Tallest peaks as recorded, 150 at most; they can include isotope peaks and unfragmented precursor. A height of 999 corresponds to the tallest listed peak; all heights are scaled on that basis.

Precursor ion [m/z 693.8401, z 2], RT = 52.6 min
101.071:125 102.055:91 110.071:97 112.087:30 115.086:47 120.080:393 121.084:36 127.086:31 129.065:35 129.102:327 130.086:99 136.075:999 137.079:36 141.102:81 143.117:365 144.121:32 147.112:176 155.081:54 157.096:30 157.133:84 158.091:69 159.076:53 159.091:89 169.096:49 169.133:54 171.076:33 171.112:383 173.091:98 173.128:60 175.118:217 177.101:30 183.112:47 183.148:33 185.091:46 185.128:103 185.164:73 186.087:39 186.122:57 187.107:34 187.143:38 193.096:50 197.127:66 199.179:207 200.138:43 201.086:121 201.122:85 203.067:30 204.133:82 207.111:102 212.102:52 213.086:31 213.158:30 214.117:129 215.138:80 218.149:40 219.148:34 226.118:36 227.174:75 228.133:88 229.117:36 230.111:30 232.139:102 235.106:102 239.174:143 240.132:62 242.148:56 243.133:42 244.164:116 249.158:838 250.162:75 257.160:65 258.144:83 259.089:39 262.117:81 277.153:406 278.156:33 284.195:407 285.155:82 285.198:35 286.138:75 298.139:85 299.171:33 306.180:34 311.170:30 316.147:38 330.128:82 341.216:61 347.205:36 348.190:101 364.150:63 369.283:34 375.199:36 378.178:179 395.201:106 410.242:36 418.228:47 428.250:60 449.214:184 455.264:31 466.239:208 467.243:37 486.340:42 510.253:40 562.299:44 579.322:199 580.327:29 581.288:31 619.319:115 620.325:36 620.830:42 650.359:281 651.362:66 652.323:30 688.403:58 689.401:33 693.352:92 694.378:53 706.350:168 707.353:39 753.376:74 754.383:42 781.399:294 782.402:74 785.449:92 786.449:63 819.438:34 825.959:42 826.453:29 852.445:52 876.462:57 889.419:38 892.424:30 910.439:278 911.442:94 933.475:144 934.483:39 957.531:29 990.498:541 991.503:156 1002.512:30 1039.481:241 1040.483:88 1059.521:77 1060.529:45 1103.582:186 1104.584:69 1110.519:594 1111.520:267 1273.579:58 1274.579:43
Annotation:
y1 +R 175.118
y2 +G 232.139
y3 +Y 395.201
y4 +A 466.239
y5 +L 579.322
y6 +A 650.359
y7 +M 781.399
y8 +E 910.439
y9 +E 1039.481
y10 +A 1110.519
y11 +Y 1273.579
b2 +LY 277.153
b3 +A 348.190
y1-17 158.091
y3-17 378.178
y4-17 449.214
y5-17 562.299
y8-18 892.424
a2 249.158
int. AL-28 157.133
int. AE-28 173.091
int. AL 185.128
int. AE 201.086
int. YA-28 207.111
int. YA 235.106
int. EE 259.089
int. AEE 330.128
int. YAE 364.150
E immonium 102.055
R-17 immonium 112.087
Y immonium 136.075
Y immonium isotope 137.079
a2 isotope 250.162
b2 isotope 278.156
y4 isotope 467.243
y5 isotope 580.327
y6 isotope 651.362
y7 isotope 782.402
y8 isotope 911.442
y9 isotope 1040.483
y10 isotope 1111.520
y11 isotope 1274.579
Assignment: LYAEEMALAYGR - secure
Modifications: none
Formula: C62H95N15O19S
Calculated monoisotopic mass: 1385.6649 Da
Intensity explained: 45%
Cleavages seen: 11 of 11
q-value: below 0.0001
Species: Phaeodactylum tricornutum
Neutral mass: 1385.666 Da
Residues the ladder does not order: none
Probably mixed in: VAIIGGGLSGLAC[+57.0215]AK/2 at m/z 693.89, with y1 147.112, b2 171.112, y2 218.149, b3 284.195, y6 619.319, y7 706.350, y8 819.438, y9 876.462, y10 933.475, y11 990.498, y12 1103.582

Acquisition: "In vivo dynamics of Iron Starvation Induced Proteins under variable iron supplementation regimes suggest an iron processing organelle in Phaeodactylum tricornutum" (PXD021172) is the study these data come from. Origin (species): Phaeodactylum tricornutum. Experimental condition: material: cells. Proteolysis: trypsin. The data come from Q Exactive Plus.